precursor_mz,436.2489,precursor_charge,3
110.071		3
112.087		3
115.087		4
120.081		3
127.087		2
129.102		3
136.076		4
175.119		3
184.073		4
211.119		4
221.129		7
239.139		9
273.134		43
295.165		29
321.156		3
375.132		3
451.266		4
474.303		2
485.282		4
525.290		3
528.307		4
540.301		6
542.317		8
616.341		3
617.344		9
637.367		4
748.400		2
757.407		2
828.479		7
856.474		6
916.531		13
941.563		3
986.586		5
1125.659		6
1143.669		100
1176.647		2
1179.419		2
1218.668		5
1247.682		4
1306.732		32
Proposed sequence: ARSARQSVLRY - 0.99
Modifications: none
Elemental formula: C55H95N21O16
Error: -1.3 ppm
From protein: Formin-like protein 3 (FMNL3, Q8IVF7)
Protein positions: 193-203
Measured neutral mass: 1305.725 Da
Marked peaks: prec+ at 1306.732 | b5+ at 542.317 | a8+ at 828.479 | y9++ at 540.301 | b10+ at 1125.659 | b8+ at 856.474 | y10-NH3+ at 1218.668 | y5+ at 637.367 | y3+ at 451.266 | Y immonium at 136.076 | b2-NH3+ at 211.119 | b9++ at 485.282 | R-NH3 immonium at 112.087 | y2-NH3+ at 321.156 | b5-NH3+ at 525.290 | y6-NH3+ at 748.400 | b7+ at 757.407

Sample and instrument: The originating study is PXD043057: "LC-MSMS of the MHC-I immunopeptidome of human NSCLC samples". In terms of species, the sample is from Homo sapiens. Sample details: material: lung tumor tissue; clinical group: non-small cell lung carcinoma; extract: MHC class I immunoprecipitation (W6/32), eluted peptides. Peptides analyzed as is, no protease digest. Spectrometer: orbitrap.